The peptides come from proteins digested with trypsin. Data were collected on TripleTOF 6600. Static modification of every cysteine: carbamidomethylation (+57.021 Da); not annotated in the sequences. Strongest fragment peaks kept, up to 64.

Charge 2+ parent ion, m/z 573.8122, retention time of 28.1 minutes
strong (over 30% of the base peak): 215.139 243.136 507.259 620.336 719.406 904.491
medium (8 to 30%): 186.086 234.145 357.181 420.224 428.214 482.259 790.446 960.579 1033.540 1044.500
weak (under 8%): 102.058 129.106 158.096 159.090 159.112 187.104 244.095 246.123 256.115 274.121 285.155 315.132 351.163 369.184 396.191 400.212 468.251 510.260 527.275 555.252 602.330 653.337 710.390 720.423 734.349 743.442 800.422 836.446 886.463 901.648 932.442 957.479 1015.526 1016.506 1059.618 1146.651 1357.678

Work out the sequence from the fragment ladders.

Precursor record: m/z 573.8122 | charge 2+ | neutral mass 1145.610 Da.

The y-ion series, read from the C-terminus, with a start of 19.018 (water plus a proton):
y2 234.145: +215.127 = a gap consistent with K + S
y3 420.224: +186.079 = W
y4 507.259: +87.035 = S
y5 620.336: +113.077 = L/I
y6 719.406: +99.070 = V
y7 790.446: +71.040 = A
y8 904.491: +114.045 = N
y9 1033.540: +129.049 = E
What is left from the last y ion to MH+: 113.08 = L/I

b series from the N-terminal end, starting value H+ (1.007):
b2 243.136: +242.129 = a gap consistent with E + L/I, or K + N
b3 357.181: +114.045 = N
b4 428.214: +71.033 = A
b5 527.275: +99.061 = V

Reading, N- to C-terminus: LENAVLSW{215.127} (unresolved stretches are given as masses). Each L may be isoleucine.

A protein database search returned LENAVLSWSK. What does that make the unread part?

SK weighs 215.127, for the gap of 215.127.
The whole peptide comes to 1145.608 Da, against 1145.610 measured.

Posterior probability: 0.99
Explained peaks: {"imm(W)": 159.090, "internal NA": 186.086, "a2": 215.139, "y2": 234.145, "b2": 243.136, "internal EN": 244.095, "internal SW-CO": 246.123, "internal SW": 274.121, "internal NAV": 285.155, "internal ENA": 315.132, "b3": 357.181, "y3": 420.224, "b4": 428.214, "y4": 507.259, "b5-NH3": 510.260, "b5": 527.275, "y5-H2O": 602.330, "y5": 620.336, "y6": 719.406, "y7": 790.446, "y8-H2O": 886.463, "y8": 904.491, "y9-H2O": 1015.526, "y9-NH3": 1016.506, "y9": 1033.540}